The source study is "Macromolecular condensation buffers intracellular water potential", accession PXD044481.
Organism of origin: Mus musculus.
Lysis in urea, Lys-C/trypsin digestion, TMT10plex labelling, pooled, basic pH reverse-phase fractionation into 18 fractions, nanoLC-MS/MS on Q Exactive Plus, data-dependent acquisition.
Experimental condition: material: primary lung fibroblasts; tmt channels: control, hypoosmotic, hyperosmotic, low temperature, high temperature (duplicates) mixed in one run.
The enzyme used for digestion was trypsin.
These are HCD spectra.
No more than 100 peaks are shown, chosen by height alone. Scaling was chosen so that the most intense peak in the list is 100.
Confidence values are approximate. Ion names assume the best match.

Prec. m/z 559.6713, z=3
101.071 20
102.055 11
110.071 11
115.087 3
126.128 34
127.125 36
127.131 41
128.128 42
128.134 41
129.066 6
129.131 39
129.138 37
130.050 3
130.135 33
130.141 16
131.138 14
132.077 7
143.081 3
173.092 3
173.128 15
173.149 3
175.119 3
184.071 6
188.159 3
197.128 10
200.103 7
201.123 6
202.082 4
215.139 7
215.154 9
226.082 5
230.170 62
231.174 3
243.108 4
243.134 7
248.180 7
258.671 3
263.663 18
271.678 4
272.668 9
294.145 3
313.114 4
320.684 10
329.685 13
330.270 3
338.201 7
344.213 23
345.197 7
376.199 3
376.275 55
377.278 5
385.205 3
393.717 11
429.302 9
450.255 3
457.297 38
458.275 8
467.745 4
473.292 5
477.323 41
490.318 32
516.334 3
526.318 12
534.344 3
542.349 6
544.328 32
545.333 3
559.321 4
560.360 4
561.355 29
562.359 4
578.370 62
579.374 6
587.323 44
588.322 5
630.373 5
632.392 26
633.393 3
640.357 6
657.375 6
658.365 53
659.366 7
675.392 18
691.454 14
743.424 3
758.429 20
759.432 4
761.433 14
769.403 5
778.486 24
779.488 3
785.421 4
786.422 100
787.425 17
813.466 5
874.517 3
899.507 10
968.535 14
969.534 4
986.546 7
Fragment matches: y1 +K[+229.1629] (376.275), y2 +T (477.323), y3 +T (578.370), y4 +I (691.454), y5 +S (778.486), b1 +[+229.1629]-N (344.213), b2 +I (457.297), b3 +S (544.328), b4 +N (658.365), b5 +Q (786.422), b6 +L (899.507), b7 +S (986.546), y3-H2O (560.360), b3-H2O (526.318), b4-H2O (640.357), b5-NH3 (769.403), b7-H2O (968.535), a2 (429.302), a3 (516.334), a4 (630.373), a5 (758.429), internal IS-CO (173.128), internal SN-H2O (184.071), internal IT-H2O (197.128), internal IS (201.123), internal SN (202.082), internal IT (215.139), internal NQ (243.108), imm Q (101.071), tag ion (230.170), tag reporter (126.128), tag reporter (127.125), tag reporter (127.131), tag reporter (128.128), tag reporter (128.134), tag reporter (129.131), tag reporter (129.138), tag reporter (130.135), tag reporter (130.141), tag reporter (131.138), tag ion isotope (231.174), y1 isotope (377.278), b3 isotope (545.333), y3 isotope (579.374), b4 isotope (659.366), a5 isotope (759.432), y5 isotope (779.488), b5 isotope (787.425), b7-H2O isotope (969.534)
Match: [+229.1629]-NISNQLSITTK[+229.1629]
Confidence: 0.99
Modifications: a TMT 6/10/11-plex tag on the N-terminus and a TMT 6/10/11-plex tag on K11
Calculated mass: 1675.9874 Da
Mass error: +2.8 ppm
Matched intensity: 72%
Bond coverage: 10 of 10
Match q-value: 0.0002
Protein match: Secernin-3 (Scrn3, Q3TMH2)
Taxon: Mus musculus
Measured neutral mass: 1675.992 Da
Order not shown by the fragments: none